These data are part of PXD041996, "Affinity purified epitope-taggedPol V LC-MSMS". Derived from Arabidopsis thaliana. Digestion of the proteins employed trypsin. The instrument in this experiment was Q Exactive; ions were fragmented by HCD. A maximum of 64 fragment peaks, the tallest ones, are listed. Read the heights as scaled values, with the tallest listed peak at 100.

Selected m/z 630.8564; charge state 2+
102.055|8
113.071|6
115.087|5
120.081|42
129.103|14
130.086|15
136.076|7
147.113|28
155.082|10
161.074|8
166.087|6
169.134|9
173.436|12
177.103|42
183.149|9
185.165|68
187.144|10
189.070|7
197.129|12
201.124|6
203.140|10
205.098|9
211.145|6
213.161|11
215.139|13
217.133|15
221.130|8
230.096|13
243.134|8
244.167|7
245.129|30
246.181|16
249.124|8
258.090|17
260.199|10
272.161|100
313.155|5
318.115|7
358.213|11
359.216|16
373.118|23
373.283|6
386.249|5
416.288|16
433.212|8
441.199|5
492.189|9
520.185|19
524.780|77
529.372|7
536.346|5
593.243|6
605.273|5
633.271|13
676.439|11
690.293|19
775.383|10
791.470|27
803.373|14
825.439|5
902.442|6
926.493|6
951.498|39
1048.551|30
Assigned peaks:
* 120.081 = imm F
* 129.103 = y1-H2O
* 130.086 = y1-NH3
* 147.113 = y1
* 185.165 = a2
* 213.161 = b2
* 246.181 = y2
* 373.118 = internal-PC(cam)D
* 416.288 = y4
* 433.212 = internal-DFIG
* 520.185 = internal-PC(cam)DF
* 524.780 = y9++
* 529.372 = y5
* 633.271 = internal-PC(cam)DFI
* 676.439 = y6
* 690.293 = internal-PC(cam)DFIG
* 791.470 = y7
* 902.442 = b8
* 951.498 = y8
* 1048.551 = y9
Peptide call: VIPC(cam)DFIGIVK, probability 99%
Mods: carbamidomethylation on C4
Bond coverage: 9 of 10
Measured neutral mass: 1259.698 Da
Residues the ladder does not order: V1-I2